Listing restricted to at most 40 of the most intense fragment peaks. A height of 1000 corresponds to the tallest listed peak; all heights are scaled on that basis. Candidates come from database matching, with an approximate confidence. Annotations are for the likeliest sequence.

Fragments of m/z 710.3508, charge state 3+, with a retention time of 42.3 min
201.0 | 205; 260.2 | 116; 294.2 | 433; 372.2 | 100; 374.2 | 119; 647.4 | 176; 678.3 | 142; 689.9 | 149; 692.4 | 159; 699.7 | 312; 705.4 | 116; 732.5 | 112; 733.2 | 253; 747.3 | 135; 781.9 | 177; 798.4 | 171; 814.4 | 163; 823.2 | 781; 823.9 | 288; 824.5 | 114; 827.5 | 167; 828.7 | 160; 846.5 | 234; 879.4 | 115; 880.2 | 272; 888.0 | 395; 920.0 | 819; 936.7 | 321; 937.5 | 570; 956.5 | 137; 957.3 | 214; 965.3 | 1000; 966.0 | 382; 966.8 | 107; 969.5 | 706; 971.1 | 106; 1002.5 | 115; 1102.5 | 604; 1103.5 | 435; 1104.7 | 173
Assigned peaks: y(6) 647.4 | y(11) 1102.5 | y(15)++ 823.2 | y(16)++ +I 879.4 | y(17)++ +N 936.7 | y(18)++ +G 965.3 | b(2) +SL 201.0 | b(4) +GN 372.2 | y(11) isotope 1103.5
ID: SLGNIYQNHPSGVDSSNIAR (80%)
Precursor neutral mass: 2128.031 Da

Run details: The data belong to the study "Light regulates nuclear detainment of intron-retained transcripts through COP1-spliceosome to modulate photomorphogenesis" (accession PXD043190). The origin of the sample is Arabidopsis thaliana. Proteolytic enzyme: trypsin. Which instrument and fragmentation? Orbitrap Fusion and HCD. Fragments were measured at unit resolution, so match them within 0.5 m/z.